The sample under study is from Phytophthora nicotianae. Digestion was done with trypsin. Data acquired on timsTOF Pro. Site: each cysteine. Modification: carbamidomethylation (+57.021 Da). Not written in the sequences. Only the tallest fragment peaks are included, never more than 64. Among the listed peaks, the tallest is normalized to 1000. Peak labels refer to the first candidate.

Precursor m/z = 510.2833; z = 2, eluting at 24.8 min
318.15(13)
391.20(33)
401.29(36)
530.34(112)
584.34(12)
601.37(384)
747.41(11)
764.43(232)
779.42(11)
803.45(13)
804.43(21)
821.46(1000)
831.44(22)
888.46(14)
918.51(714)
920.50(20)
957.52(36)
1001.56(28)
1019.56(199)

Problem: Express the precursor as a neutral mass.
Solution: Take the m/z, subtract 1.00728, multiply what remains by 2, and you get 1018.552 Da.

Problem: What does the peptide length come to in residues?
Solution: It contains 9 residues.

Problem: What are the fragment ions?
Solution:
m/z 401.29: y3
m/z 530.34: y4
m/z 601.37: y5
m/z 764.43: y6
m/z 821.46: y7
m/z 918.51: y8
m/z 584.34: y5-NH3
m/z 747.41: y6-NH3
m/z 803.45: y7-H2O
m/z 804.43: y7-NH3
m/z 1019.56: precursor

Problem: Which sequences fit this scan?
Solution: TPGYAELLR 99%

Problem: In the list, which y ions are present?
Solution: y3, y4, y5, y6, y7 and y8.